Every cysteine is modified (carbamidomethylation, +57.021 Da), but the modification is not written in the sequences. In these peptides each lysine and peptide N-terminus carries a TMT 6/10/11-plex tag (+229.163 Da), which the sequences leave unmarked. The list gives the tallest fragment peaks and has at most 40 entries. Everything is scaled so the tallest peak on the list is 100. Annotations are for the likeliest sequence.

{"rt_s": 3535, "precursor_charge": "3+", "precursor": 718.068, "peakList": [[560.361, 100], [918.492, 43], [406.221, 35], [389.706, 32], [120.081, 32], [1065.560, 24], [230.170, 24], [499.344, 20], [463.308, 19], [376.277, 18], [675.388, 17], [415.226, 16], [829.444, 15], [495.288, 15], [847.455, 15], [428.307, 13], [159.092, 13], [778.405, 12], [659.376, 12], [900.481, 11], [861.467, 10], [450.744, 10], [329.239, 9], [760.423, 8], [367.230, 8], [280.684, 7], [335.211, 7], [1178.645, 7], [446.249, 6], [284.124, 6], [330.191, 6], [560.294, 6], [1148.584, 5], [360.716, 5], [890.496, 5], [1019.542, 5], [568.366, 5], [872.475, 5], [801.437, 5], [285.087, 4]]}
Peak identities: 376.277 y1 | 463.308 y2 | 560.361 y3 | 280.684 y3 2+ | 675.388 y4 | 861.467 y5 | 329.239 b1 | 428.307 b2 | 499.344 b3 | 659.376 b4 | 760.423 b5 | 847.455 b6 | 918.492 b7 | 1065.560 b8 | 1178.645 b9 | 829.444 b6-H2O | 900.481 b7-H2O | 890.496 a7 | 120.081 F immonium | 159.092 W immonium | 230.170 tag ion
First choice: VVACTSAFLLWDPSK (high)
PTMs: only the fixed ones
Chemical formula: C94[13C]8H160N20[15N]2O26S
Share of listed intensity explained: 69%
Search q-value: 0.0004
Protein match: Flavin reductase (NADPH) (Blvrb, A0A8I5ZUN1)
Protein's organism: Rattus norvegicus
Observed mass: 2151.182 Da

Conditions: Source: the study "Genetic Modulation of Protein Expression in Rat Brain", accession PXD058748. The sample comes from Rattus norvegicus. Enzyme used for proteolysis: trypsin. Measured on Orbitrap Fusion (HCD).